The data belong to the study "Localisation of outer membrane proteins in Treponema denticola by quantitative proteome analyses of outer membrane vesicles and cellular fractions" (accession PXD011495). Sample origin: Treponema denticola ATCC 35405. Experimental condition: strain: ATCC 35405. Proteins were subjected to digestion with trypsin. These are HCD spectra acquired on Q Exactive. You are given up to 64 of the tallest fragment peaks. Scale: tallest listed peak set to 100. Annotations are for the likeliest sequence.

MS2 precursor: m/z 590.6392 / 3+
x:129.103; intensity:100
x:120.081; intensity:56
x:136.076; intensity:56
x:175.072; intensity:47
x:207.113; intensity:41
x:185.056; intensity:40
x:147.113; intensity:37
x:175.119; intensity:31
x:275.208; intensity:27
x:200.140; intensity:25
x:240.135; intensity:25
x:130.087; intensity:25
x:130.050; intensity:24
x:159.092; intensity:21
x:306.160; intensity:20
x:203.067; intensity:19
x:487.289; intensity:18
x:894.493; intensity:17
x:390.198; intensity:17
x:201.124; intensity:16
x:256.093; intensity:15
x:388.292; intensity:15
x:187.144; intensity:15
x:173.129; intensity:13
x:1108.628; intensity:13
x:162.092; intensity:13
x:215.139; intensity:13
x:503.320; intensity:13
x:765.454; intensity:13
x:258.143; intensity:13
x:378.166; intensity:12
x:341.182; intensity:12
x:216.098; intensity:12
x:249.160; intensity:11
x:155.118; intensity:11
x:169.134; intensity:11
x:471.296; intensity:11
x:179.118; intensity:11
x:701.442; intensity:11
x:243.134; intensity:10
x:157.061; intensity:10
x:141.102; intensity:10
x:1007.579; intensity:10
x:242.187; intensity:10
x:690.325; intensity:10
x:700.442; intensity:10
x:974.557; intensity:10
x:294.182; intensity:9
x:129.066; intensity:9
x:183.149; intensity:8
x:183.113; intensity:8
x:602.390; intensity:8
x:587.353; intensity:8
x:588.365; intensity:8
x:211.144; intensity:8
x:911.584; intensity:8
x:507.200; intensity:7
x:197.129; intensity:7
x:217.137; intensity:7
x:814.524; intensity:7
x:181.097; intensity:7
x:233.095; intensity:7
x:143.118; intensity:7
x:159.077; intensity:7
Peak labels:
mz,ion
147.113,y1
275.208,y2
388.292,y3
503.320,y4
602.390,y5
765.454,y6
894.493,y7
1007.579,y8
1108.628,y9
203.067,b2
129.103,y1-H2O
130.087,y1-NH3
185.056,b2-H2O
256.093,b3-H2O
175.072,a2
216.098,int. SAG
240.135,int. GSL-H2O
258.143,int. GSL
378.166,int. YVD
136.076,immonium Y
Sequences that fit:
  DSAGSLMTIEYVDLKK - very high, 99%
Calculated monoisotopic mass: 1768.8917 Da
Mass error: +2.3 ppm
Share of listed intensity explained: 46%
Bond coverage: 10 of 15